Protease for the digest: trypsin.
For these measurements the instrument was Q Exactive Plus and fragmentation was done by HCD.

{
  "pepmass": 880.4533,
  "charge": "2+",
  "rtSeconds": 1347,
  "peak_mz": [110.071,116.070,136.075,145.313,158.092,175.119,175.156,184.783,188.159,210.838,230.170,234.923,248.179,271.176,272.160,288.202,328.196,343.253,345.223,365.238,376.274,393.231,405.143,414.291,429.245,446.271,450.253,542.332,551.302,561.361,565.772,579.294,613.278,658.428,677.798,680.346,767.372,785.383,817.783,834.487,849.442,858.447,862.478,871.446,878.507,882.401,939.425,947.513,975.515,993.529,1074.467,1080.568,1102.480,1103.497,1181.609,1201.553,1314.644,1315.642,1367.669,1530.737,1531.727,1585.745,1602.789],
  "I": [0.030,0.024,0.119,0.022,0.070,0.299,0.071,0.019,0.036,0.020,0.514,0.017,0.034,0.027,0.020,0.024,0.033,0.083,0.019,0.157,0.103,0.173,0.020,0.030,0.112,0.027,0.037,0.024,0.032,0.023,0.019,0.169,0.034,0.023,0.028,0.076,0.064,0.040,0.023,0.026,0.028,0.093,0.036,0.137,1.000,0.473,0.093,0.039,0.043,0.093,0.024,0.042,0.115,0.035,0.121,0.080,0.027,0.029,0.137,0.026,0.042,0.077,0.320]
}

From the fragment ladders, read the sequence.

The precursor ion at m/z 880.4533 carries charge 2+, so its neutral mass is 1758.892 Da.

y ladder as read from the C-terminus, with water plus a proton (19.018) as the base:
y1 175.119: +156.101 = R
y2 288.202: +113.083 = L/I
y3 345.223: +57.021 = G
y4 446.271: +101.048 = T
y6 658.428: +212.157 = a gap that fits L/I + V (order open)
y8 878.507: +220.079 = a gap that fits G + Y (order open)
y9 993.529: +115.022 = a gap consistent with D
y10 1080.568: +87.039 = S
y11 1181.609: +101.041 = T
y(n) 1367.669: +186.060 = a gap that fits W, or A + D, or E + G (order open)
From the final y ion to the whole peptide (MH+): 392.23 = Y with the terminal +229.16

b ions read from the N-terminal end; the starting point is a proton (1.007):
b1 393.231: +392.224 = Y with the terminal +229.16
b2 450.253: +57.022 = G
b3 579.294: +129.041 = E
b4 680.346: +101.052 = T
b5 767.372: +87.026 = S
b6 882.401: +115.029 = a gap consistent with D
b7 939.425: +57.024 = G
b8 1102.480: +163.055 = Y
b9 1201.553: +99.073 = V
b10 1314.644: +113.091 = L/I

These steps get as far as (tmt)-YGETS[115.029]GYVLTGLR, leaving the gaps open. L = Leu or Ile.

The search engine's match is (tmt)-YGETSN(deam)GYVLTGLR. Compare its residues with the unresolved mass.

N(deam) weighs 115.027, for the gap of 115.029.
Whole peptide: calculated 1758.899 Da, measured 1758.892.

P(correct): 99%
What each peak is: imm Y = 136.08; y1-17 = 158.09; y1 = 175.12; tag ion = 230.17; y2-17 = 271.18; internal-LTG = 272.16; y2 = 288.20; y3-17 = 328.20; y3 = 345.22; a1 = 365.24; b1 = 393.23; y4-17 = 429.25; y4 = 446.27; b2 = 450.25; y5-17 = 542.33; a3 = 551.30; b3 = 579.29; y6 = 658.43; b4 = 680.35; b5 = 767.37; p-18(2+) = 871.45; y8 = 878.51; b6 = 882.40; b7 = 939.43; y9-18 = 975.52; y9 = 993.53; y10 = 1080.57; b8 = 1102.48; y11 = 1181.61; b9 = 1201.55; b10 = 1314.64; b10 isotope = 1315.64; y13 = 1367.67